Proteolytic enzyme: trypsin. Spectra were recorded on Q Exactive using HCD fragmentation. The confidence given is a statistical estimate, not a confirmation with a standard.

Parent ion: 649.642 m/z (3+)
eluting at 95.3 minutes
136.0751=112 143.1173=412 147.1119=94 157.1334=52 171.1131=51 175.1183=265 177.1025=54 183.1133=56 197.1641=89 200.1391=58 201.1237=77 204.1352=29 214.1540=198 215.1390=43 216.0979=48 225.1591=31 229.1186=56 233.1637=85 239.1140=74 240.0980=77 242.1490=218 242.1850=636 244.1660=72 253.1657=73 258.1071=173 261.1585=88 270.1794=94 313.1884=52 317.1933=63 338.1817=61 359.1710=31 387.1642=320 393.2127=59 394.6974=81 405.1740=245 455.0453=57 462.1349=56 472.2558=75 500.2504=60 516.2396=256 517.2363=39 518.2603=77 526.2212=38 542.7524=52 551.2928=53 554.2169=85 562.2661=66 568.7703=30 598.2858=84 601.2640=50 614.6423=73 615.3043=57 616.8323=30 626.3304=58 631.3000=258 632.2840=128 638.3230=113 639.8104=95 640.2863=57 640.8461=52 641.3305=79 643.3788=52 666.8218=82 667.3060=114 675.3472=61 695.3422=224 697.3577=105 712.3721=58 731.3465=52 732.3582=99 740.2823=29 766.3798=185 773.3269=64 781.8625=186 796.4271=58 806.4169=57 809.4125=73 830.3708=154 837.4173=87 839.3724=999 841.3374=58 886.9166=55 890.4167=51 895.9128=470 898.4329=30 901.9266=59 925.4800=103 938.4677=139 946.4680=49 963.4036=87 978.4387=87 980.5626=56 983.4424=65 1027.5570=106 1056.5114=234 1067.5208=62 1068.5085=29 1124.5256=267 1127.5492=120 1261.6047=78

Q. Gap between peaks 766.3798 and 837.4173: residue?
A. The spacing comes out at 71.0375. That corresponds to alanine (A), residue mass 71.0371.

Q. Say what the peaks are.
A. 175.12 = y(1), 201.12 = int. ID-CO, 216.10 = int. SQ, 229.12 = int. ID, 242.19 = a(2), 270.18 = b(2), 551.29 = y(4), 615.30 = b(5), 631.30 = y(12) 2+, 638.32 = y(5), 666.82 = y(13) 2+, 695.34 = y(6), 731.35 = y(14) 2+, 766.38 = y(7), 781.86 = y(15) 2+, 830.37 = y(16)-H2O 2+, 837.42 = y(8), 839.37 = y(16) 2+, 886.92 = b(17) 2+, 895.91 = y(17) 2+, 938.47 = y(9), 1067.52 = y(10), 1124.53 = y(11), 1261.60 = y(12)

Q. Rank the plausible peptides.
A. (cam)-VIDTEAHGETAAGSQTFR
How sure: strong
Not ruled out: nothing close

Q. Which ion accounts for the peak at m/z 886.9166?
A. For m/z 886.9166, the assignment is b(17) 2+: the first 17 residues (VIDTEAHGETAAGSQTF), charge 2+.

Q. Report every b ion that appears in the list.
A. b2, b5 and b17.